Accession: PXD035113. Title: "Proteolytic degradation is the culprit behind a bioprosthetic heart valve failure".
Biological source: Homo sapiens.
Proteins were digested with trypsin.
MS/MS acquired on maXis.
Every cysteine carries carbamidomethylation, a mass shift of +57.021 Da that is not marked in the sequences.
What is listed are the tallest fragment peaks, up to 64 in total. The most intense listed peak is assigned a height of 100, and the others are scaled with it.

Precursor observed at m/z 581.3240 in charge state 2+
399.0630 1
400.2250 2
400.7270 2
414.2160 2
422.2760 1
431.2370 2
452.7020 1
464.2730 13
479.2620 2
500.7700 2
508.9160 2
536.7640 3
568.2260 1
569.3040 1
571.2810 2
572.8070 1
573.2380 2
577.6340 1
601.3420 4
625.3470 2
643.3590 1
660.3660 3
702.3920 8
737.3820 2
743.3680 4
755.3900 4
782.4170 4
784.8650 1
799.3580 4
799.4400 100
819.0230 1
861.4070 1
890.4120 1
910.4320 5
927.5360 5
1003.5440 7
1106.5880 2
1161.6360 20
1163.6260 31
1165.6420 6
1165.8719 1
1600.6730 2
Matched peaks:
- 400.2250: y7++
- 431.2370: y3
- 464.2730: y8++
- 572.8070: p-NH3++
- 601.3420: y5
- 660.3660: b6
- 702.3920: y6
- 782.4170: y7-NH3
- 799.4400: y7
- 927.5360: y8
- 1161.6360: p
Possible peptides: {"SFKPTVAQQR": 0.99}
Elemental formula: C51H84N16O15; Monoisotopic mass: 1160.6302 Da; Mass error: +2.8 ppm; Intensity explained: 62%; Organism: Homo sapiens; Observed mass: 1160.633 Da; Cleavage: one end was not made by the enzyme